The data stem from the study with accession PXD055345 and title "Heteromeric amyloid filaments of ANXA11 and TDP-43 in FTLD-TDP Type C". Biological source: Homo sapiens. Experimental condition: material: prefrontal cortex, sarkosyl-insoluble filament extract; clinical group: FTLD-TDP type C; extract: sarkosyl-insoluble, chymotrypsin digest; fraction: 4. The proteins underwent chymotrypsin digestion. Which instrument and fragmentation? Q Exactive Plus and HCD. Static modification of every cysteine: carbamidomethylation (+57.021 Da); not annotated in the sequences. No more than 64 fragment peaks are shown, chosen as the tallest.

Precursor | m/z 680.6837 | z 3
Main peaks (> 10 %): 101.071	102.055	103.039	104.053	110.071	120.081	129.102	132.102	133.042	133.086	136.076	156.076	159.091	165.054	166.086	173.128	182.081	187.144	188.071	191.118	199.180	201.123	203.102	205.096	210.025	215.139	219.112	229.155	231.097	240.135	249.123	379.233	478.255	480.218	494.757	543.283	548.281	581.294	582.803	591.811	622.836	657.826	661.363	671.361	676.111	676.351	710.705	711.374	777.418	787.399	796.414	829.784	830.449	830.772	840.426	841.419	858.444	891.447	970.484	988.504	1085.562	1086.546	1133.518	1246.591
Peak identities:
166.086: y1
548.281: y4
661.363: y5
891.447: y7
988.504: y8
494.757: y8²⁺
1085.562: y9
543.283: y9²⁺
591.811: y10²⁺
480.218: b4
787.399: b7
858.444: b8
478.255: b9²⁺
970.484: y8-H2O
582.803: y10-H2O²⁺
840.426: b8-H2O
841.419: b8-NH3
102.055: a1
830.449: a8
203.102: int(TE-CO)
231.097: int(TE)
379.233: int(PPIA)
110.071: immonium H
120.081: immonium F
Peptide: ENVHPPIAPPPTEIPERF (prob. 90%)
Elemental formula: C94H142N24O27 | Calculated monoisotopic mass: 2039.0476 Da | Explained intensity: 51% | Cleavages seen: 9 of 17 | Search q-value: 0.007 | Protein's organism: Homo sapiens | Neutral mass: 2039.029 Da